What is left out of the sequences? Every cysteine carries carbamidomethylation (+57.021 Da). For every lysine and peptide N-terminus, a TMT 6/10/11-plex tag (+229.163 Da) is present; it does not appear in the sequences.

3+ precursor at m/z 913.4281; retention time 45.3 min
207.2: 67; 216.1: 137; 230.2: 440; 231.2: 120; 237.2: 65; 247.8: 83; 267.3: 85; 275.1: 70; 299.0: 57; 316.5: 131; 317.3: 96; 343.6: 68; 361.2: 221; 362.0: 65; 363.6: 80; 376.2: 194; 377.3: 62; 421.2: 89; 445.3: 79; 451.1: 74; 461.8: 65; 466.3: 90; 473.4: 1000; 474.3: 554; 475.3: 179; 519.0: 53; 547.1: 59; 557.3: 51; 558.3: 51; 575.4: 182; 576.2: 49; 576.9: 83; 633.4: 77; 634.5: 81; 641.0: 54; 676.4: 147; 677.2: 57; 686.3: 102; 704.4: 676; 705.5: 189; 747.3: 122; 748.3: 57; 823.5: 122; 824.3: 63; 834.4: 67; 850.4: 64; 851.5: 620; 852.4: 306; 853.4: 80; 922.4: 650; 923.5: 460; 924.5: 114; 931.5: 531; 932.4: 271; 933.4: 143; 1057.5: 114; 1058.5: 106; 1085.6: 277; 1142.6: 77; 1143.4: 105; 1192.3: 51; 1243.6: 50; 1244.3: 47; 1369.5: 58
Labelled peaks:
  376.2 y1
  473.4 y2
  237.2 y2++
  633.4 y3
  834.4 y5
  931.5 y6
  466.3 y6++
  361.2 b1
  575.4 b3
  704.4 b4
  851.5 b5
  922.4 b6
  1085.6 b7
  1142.6 b8
  1243.6 b9
  557.3 b3-H2O
  823.5 a5
  1057.5 a7
  676.4 a4 or y9++
  377.3 y1 13C
  705.5 b4 13C
  852.4 b5 13C
  923.5 b6 13C
  932.4 y6 13C
Matches:
* MITEFAYGTGSCMEPSNCPK	confident
Modifications: only the fixed ones
Molecular formula: C111[13C]8H186N26[15N]2O37S4
Precursor mass error: -0.0 ppm
Matched intensity: 61%
Bonds covered: 13 of 19
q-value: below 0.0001
Measured neutral mass: 2737.262 Da

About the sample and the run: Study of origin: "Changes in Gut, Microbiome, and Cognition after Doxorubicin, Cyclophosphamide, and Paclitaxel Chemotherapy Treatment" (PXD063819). This one is from Mus musculus. Protein cleavage by trypsin. Acquisition instrument: Orbitrap Eclipse. Low-resolution MS/MS; allow 0.5 m/z on fragment masses.